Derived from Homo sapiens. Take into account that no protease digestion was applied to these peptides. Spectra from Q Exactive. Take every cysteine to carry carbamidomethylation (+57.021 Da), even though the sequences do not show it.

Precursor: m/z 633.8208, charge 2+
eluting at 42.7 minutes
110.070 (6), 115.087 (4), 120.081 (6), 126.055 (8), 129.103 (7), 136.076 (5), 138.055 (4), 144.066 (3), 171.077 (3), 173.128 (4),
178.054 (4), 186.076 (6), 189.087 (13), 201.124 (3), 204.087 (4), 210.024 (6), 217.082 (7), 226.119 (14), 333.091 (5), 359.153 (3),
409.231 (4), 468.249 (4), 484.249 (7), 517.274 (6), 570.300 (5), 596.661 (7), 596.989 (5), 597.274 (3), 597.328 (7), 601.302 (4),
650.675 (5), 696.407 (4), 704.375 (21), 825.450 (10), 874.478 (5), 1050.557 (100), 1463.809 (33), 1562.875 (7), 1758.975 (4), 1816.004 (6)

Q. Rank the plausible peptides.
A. {"SEPQEVLHIGSA": "99%"}

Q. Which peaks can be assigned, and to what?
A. y10 1050.56, PQEVLH internal 704.38, PQ internal 226.12, a2 189.09, y8 825.45, y5 484.25, b2 217.08, y6 597.33, H immonium 110.07, b9++ 517.27, y7 696.41, y9-H2O++ 468.25

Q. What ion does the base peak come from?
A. Assignment for m/z 1050.557: y10, i.e. the last 10 residues (PQEVLHIGSA), charge 1+.